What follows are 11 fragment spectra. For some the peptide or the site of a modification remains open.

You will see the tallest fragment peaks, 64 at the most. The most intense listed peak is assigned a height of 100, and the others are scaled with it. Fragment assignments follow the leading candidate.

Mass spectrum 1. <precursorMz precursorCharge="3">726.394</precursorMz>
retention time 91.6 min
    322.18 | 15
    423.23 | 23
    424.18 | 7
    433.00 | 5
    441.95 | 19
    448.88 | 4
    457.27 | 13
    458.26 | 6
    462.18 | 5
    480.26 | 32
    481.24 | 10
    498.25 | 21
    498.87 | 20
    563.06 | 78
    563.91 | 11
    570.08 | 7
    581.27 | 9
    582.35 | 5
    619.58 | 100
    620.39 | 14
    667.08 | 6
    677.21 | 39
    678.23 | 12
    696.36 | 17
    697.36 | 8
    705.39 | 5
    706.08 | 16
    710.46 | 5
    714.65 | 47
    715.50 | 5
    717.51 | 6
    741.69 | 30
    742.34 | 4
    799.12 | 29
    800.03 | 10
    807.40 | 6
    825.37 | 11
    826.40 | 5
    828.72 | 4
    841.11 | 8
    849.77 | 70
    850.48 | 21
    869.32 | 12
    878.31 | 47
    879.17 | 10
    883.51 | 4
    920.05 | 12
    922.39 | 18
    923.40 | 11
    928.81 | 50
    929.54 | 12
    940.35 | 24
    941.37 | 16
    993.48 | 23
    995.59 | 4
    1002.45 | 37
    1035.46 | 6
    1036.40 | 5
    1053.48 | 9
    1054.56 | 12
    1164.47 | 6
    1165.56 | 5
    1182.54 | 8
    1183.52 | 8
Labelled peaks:
322.18,y2 +FR
423.23,y3 +T
480.26,y4 +G
581.27,y5 +T
696.36,y6 +D
825.37,y7 +E
940.35,y8 +D
1053.48,y9 +L
1182.54,y10 +E
457.27,b2 +K(tmt)V
710.46,b5 +PGV
441.95,b7 2+ +TA
995.59,b8 +I
498.25,b8 2+
563.06,b9 2+ +E
619.58,b10 2+ +L
677.21,b11 2+ +D
741.69,b12 2+ +E
799.12,b13 2+ +D
849.77,b14 2+ +T
878.31,b15 2+ +G
928.81,b16 2+ +T
1002.45,b17 2+ +F
807.40,y7-H2O
922.39,y8-H2O
1035.46,y9-H2O
1164.47,y10-H2O
993.48,b17-NH3 2+ or b17-H2O 2+
424.18,y3 iso1
481.24,y4 iso1
697.36,y6 iso1
826.40,y7 iso1
941.37,y8 iso1
1165.56,y10-H2O iso1
Putative IDs:
1. K(tmt)VPGVTAIELDEDTGTFR, probability 80%
2. (tmt)-KVPGVTAIELDEDTGTFR, probability 20%
The site of the modification is ambiguous.
Precursor neutral mass: 2176.160 Da

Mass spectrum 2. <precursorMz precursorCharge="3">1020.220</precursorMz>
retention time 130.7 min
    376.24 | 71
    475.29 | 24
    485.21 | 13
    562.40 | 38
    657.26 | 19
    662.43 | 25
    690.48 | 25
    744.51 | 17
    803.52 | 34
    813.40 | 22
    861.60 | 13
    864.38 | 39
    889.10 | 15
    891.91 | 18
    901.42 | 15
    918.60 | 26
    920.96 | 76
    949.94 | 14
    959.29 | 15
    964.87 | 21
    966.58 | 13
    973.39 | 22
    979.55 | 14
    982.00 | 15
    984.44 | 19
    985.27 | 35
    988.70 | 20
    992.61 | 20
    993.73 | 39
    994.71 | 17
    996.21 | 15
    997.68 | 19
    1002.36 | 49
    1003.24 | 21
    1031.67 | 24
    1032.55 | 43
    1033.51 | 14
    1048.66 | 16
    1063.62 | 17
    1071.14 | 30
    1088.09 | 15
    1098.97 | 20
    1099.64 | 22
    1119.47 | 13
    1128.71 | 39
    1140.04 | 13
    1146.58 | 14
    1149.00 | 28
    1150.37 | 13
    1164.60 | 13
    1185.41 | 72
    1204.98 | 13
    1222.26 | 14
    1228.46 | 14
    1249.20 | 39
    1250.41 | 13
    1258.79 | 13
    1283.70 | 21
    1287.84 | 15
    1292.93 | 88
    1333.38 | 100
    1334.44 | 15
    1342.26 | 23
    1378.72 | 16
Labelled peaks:
376.24,y1 +K(tmt)
475.29,y2 +V
562.40,y3 +S
690.48,y4 +Q
803.52,y5 +L
918.60,y6 +D
1031.67,y7 +L
1258.79,y9 +QV
1287.84,y22 2+
485.21,b5
864.38,b9
1032.55,b11 +PA
744.51,b15 2+
1071.14,b21 2+
1128.71,b22 2+ +D
1185.41,b23 2+ +L
1249.20,b24 2+ +Q
1292.93,b25 2+ +S
1342.26,b26 2+ +V
1283.70,b25-H2O 2+
1333.38,b26-H2O 2+
1033.51,b11 iso1
Putative IDs:
1. VPAGC(cam)PGPQPAPTQELSLQVLDLQSVK(tmt), probability 90%
Precursor neutral mass: 3057.638 Da

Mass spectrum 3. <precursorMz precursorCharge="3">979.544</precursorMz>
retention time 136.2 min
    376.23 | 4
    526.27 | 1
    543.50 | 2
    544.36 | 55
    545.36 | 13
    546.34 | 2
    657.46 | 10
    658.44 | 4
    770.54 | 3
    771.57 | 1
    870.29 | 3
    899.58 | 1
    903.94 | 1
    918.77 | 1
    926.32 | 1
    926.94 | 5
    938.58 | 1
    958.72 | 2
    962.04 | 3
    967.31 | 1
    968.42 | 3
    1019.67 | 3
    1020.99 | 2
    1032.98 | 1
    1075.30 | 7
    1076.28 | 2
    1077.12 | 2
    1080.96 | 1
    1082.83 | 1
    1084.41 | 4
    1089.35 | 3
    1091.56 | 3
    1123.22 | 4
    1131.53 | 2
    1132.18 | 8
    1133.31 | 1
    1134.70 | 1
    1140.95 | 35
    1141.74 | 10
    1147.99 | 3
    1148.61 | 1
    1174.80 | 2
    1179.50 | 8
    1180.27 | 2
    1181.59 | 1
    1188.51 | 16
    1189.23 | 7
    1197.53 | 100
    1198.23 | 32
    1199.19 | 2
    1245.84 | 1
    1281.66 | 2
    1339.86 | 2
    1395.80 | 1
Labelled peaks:
376.23,y1 +K(tmt)
544.36,y3 +PA
657.46,y4 +L
543.50,y8 2+
1019.67,b19 2+
1084.41,b20 2+ +E
1140.95,b21 2+ +L
1197.53,b22 2+ +L
1188.51,b22-H2O 2+ or b22-NH3 2+
545.36,y3 iso1
658.44,y4 iso1
Putative IDs:
1. EQALSTLQLEHTSTQALVSELLPAK(tmt), probability 90%
Precursor neutral mass: 2935.610 Da

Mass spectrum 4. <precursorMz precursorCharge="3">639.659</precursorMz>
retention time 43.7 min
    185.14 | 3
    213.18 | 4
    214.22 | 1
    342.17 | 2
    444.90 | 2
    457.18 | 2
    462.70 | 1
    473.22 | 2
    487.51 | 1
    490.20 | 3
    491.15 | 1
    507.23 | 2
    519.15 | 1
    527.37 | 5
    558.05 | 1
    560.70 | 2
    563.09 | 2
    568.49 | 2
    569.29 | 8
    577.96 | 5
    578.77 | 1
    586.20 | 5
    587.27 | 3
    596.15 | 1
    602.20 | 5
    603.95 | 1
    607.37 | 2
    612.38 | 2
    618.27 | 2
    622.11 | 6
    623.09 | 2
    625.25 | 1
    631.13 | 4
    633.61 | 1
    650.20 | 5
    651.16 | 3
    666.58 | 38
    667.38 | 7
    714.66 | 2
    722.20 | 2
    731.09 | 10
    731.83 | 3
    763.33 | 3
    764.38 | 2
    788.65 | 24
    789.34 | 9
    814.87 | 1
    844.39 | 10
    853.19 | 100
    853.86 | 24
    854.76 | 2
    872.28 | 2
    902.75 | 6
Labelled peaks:
490.20,y4
650.20,y5 +C(cam)
763.33,y6 +I
618.27,y8 2+ +NK(tmt)
666.58,y9 2+ +P
731.09,y10 2+ +E
788.65,y11 2+ +D
853.19,y12 2+ +E
213.18,b2 +IV
586.20,b5 +EDE
577.96,b8 2+ +PNK(tmt)
185.14,a2
844.39,y12-NH3 2+ or y12-H2O 2+
491.15,y4 iso1
651.16,y5 iso1
764.38,y6 iso1
Putative IDs:
1. IVEDEPNK(tmt)IC(cam)EADR, probability 99%
Precursor neutral mass: 1915.955 Da

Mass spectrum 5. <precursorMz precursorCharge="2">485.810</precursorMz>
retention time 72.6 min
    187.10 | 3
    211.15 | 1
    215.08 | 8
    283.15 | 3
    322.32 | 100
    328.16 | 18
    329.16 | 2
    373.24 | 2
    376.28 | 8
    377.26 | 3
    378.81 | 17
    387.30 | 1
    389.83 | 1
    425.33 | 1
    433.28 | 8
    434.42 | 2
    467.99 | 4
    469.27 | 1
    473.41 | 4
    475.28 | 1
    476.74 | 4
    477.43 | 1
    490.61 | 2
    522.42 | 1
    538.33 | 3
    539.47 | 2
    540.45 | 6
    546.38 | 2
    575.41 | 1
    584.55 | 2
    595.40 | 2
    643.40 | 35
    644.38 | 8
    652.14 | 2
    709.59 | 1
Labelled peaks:
376.28,y1 +K(tmt)
433.28,y2 +G
546.38,y3 +L
643.40,y4 +P
322.32,y4 2+
378.81,y5 2+ +L
215.08,b2 +DV
328.16,b3 +L
538.33,b5 +PL
595.40,b6 +G
187.10,a2
476.74,parent-H2O 2+
377.26,y1 iso1
434.42,y2 iso1
644.38,y4 iso1
Putative IDs:
1. DVLPLGK(tmt), probability 99%
Precursor neutral mass: 969.605 Da

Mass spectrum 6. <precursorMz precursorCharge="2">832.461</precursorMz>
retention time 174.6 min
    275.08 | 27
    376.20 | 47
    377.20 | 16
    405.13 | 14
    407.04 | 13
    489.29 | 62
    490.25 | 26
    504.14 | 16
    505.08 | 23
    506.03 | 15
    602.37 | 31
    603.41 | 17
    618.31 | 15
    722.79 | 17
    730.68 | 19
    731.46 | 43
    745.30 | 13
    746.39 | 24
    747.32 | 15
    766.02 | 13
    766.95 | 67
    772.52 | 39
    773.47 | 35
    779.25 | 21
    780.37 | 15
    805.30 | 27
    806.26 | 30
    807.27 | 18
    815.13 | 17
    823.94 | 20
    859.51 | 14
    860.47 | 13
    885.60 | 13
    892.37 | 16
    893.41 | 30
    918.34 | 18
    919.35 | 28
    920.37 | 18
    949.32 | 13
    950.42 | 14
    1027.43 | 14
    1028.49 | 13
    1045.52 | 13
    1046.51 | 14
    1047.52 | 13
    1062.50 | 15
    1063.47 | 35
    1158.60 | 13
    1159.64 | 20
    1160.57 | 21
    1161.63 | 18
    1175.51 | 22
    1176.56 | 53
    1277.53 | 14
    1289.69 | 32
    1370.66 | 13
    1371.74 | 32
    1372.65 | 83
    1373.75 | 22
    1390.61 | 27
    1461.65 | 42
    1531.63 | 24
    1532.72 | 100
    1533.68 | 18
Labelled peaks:
376.20,y1 +K(tmt)
489.29,y2 +L
602.37,y3 +I
1046.51,y7
618.31,b5
731.46,b6 +L
1062.50,b9 +GHH
1175.51,b10 +I
859.51,y5-NH3
1158.60,y8-NH3
1289.69,y9-NH3
377.20,y1 iso1
490.25,y2 iso1
Putative IDs:
1. QQTMELGHHILK(tmt), probability 95%
Precursor neutral mass: 1662.907 Da

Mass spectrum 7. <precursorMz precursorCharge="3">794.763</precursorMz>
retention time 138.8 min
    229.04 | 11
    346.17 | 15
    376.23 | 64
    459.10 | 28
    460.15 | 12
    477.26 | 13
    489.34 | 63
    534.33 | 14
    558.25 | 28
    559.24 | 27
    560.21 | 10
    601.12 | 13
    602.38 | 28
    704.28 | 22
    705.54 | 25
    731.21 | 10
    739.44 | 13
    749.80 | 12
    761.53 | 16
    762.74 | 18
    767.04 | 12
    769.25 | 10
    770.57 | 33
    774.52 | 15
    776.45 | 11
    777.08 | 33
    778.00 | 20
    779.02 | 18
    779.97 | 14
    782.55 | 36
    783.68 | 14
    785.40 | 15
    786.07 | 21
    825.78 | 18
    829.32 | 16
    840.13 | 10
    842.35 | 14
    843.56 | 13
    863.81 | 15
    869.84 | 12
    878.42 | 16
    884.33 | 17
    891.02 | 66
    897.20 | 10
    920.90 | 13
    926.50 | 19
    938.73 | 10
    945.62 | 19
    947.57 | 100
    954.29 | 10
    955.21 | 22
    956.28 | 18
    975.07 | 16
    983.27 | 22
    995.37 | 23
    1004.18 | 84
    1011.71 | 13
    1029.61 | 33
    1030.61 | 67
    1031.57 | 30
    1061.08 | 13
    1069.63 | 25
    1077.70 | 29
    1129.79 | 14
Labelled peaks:
376.23,y1 +K(tmt)
489.34,y2 +L
602.38,y3 +L
945.62,y14 2+
842.35,b7
770.57,b13 2+
891.02,b15 2+ +QI
947.57,b16 2+ +L
1004.18,b17 2+ +L
Putative IDs:
1. SEYIYGENQLQDVQILLK(tmt), probability 90%
Precursor neutral mass: 2381.267 Da

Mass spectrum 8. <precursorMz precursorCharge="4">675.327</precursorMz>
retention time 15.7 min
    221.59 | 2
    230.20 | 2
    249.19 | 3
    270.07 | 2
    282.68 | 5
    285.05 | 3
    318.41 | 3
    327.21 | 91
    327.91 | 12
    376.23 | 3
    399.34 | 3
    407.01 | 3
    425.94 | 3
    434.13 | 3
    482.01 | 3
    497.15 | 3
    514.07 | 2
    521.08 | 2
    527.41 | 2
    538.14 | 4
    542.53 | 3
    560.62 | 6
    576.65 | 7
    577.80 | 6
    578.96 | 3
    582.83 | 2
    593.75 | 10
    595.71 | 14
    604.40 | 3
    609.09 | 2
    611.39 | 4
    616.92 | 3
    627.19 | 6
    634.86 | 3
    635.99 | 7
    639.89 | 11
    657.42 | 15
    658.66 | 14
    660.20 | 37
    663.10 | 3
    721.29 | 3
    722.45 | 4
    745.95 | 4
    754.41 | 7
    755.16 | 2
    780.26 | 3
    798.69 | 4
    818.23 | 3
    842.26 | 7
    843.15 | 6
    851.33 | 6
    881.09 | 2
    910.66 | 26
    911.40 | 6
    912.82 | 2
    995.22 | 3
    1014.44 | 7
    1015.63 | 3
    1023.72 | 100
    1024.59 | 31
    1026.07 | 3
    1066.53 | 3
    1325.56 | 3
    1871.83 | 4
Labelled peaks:
721.29,y6
910.66,y14 2+
1023.72,y16 2+ +PE
285.05,b3 +RAG
538.14,b5 +RP
327.21,b6 2+ +D
660.20,b16 3+
722.45,a7
Putative IDs:
1. RAGRPDPEPSEPSK(tmt)EDQESSDR, probability 98%
Precursor neutral mass: 2697.279 Da

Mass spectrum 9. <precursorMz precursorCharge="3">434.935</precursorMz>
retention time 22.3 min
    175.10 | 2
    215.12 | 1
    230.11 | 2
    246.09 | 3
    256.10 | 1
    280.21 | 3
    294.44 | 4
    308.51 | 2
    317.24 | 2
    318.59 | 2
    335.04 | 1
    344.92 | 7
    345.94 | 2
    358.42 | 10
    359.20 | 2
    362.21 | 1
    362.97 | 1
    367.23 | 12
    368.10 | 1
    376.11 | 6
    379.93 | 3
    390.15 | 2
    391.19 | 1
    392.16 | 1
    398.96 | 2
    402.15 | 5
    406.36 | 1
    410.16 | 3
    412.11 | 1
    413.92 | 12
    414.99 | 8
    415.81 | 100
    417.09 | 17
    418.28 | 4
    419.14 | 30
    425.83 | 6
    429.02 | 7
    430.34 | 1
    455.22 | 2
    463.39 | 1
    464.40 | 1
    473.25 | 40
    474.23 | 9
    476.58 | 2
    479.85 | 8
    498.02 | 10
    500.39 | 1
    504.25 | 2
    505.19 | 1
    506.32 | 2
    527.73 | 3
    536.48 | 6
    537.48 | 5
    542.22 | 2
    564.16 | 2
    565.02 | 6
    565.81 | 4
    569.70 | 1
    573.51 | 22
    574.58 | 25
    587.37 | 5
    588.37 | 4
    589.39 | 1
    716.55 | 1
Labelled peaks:
175.10,y1 +R
473.25,y5
587.37,b1 +(tmt)-K(tmt)
415.81,b3 2+ +QN(deam)
479.85,b5 2+ +GA
536.48,b6 2+ +I
565.02,b7 2+ +G
358.42,b2 2+ or y7 2+
474.23,y5 iso1
Putative IDs:
1. (tmt)-K(tmt)QN(deam)GAIGR, probability 98%
Precursor neutral mass: 1301.783 Da

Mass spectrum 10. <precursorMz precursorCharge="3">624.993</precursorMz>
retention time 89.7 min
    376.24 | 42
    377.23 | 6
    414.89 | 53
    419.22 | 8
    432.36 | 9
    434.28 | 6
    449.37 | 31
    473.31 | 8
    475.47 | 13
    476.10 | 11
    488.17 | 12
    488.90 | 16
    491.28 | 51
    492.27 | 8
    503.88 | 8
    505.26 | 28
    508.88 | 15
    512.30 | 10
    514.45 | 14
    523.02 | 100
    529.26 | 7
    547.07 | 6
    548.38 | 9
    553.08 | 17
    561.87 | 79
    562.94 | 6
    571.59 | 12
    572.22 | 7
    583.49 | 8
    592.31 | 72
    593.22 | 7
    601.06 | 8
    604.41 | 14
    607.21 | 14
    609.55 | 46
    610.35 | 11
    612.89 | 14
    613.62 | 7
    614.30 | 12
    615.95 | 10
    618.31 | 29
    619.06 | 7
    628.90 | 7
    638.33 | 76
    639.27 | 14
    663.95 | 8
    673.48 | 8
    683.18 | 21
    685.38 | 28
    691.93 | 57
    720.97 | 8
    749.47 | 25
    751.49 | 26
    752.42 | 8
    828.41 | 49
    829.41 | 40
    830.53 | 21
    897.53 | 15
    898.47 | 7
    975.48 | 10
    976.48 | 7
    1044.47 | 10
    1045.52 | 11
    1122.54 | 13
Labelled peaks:
376.24,y1 +K(tmt)
491.28,y2 +D
638.33,y3 +F
751.49,y4 +L
547.07,y8 2+
512.30,b10 2+
1122.54,b11 +V
561.87,b11 2+
618.31,b12 2+ +L
691.93,b13 2+ +F
749.47,b14 2+ +D
473.31,y2-H2O
609.55,b12-H2O 2+
377.23,y1 iso1
492.27,y2 iso1
639.27,y3 iso1
752.42,y4 iso1
Putative IDs:
1. NHEDTLANAGVLFDK(tmt), probability 99%
Precursor neutral mass: 1871.957 Da

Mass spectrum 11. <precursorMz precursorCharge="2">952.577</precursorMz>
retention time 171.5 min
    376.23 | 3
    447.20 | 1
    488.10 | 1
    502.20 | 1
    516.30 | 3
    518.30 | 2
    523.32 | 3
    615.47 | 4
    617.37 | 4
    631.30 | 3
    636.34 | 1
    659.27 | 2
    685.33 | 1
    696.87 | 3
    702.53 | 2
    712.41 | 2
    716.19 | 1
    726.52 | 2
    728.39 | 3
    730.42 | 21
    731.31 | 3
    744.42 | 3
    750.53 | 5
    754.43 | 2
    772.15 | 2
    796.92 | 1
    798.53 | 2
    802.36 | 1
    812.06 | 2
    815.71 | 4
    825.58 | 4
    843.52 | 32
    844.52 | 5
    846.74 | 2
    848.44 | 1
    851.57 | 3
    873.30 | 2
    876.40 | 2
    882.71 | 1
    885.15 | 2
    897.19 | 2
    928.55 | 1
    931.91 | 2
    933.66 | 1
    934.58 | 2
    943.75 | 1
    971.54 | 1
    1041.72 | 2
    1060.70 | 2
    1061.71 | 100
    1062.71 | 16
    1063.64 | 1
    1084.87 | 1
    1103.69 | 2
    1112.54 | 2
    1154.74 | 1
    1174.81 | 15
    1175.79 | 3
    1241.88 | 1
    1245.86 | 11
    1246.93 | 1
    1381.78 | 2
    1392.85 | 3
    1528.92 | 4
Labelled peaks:
376.23,y1 +K(tmt)
523.32,y2 +F
750.53,y4 +NL
851.57,y5 +T
1061.71,y7 +PL
1174.81,y8 +L
1245.86,y9 +A
1392.85,y10 +F
696.87,y10 2+
730.42,b7
843.52,b8 +L
1154.74,b11 +PLT
1528.92,b14 +NLF
712.41,b7-H2O
825.58,b8-H2O
631.30,a6
731.31,b7 iso1
844.52,b8 iso1
1062.71,y7 iso1
1175.79,y8 iso1
1246.93,y9 iso1
Putative IDs:
1. LVLDAFALPLTNLFK(tmt), probability 99%
Precursor neutral mass: 1903.139 Da

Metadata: The sample was prepared from Homo sapiens. Conditions of this sample: strain: SH-SY5Y; material: cell lysate; extract: streptavidin enrichment of probe-labelled proteins. Protease for the digest: trypsin. Run on Orbitrap Fusion Lumos, fragmented with CID. Expect fragment mass errors of up to 0.5 m/z.